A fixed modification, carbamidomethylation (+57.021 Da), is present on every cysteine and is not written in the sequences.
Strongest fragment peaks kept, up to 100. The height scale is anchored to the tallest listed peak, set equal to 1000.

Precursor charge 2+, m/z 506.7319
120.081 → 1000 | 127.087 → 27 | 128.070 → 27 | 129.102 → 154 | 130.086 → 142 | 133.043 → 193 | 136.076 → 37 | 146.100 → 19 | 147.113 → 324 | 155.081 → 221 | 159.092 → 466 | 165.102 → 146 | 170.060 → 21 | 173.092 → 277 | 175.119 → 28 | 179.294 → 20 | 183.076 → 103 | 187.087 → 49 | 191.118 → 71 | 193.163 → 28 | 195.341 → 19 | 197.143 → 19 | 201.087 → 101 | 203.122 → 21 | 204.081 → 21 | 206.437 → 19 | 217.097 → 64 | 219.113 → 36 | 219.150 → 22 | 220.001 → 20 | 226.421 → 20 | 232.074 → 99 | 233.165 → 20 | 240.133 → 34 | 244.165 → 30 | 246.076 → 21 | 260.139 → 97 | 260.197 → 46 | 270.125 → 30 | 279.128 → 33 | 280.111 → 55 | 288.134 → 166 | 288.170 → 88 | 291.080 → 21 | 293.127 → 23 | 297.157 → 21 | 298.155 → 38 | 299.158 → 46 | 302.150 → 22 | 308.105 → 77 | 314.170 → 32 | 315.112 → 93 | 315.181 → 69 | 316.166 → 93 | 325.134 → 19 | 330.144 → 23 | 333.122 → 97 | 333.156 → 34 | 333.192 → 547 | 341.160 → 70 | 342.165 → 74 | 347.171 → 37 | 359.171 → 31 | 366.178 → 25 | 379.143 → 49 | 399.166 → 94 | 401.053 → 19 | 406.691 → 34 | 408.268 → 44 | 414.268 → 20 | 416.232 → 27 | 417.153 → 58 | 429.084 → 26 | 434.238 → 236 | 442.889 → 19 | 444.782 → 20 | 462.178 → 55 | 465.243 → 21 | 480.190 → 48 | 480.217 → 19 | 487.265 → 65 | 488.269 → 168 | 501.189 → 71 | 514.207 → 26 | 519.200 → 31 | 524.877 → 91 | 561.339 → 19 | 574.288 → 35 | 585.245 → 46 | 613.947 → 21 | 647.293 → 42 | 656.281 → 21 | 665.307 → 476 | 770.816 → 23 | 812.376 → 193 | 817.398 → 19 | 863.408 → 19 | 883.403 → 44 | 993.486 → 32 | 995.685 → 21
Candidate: EAFCATWK
Confidence in the match: near certain
PTMs: only the fixed ones; Formula: C46H65N11O13S; Theoretical neutral mass: 1011.4484 Da; Error: +0.8 ppm; Share of listed intensity explained: 69%; Backbone bonds with an ion: 5 of 7; Residues the ladder does not order: E1-A2, C4-A5
Assignments: y_1 (147.113), y_2 (333.192), y_3 (434.238), y_5 (665.307), y_5^2 (333.156), y_6 (812.376), y_6^2 (406.691), b_2 (201.087), y_1-H2O (129.102), y_1-NH3 (130.086), y_2-H2O (315.181), y_2-NH3 (316.166), y_3-H2O (416.232), y_4-H2O (487.265), y_5-H2O (647.293), b_2-H2O (183.076), b_3-H2O (330.144), a_2 (173.092), int(AF-CO) (191.118), int(CA-CO) (204.081), int(AF) (219.113), int(CA) (232.074), int(TW-CO) (260.139), int(TW-H2O) (270.125), int(FC-CO) (280.111), int(TW) (288.134), int(FC) (308.105), int(CAT-H2O) (315.112), int(CAT) (333.122), int(ATW-H2O) (341.160), int(ATW) (359.171), int(AFC) (379.143), int(FCAT) (480.190), int(CATW) (519.200), imm. F (120.081), imm. C(cam) (133.043), imm. W (159.092)

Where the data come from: Taxon: Homo sapiens. Conditions of this sample: clinical group: histologically normal; time: adult; material: retina; extract: basic reversed-phase peptide fractionation; method: basic reversed-phase fractionation, LTQ Orbitrap Elite; fraction: 19. These are HCD spectra.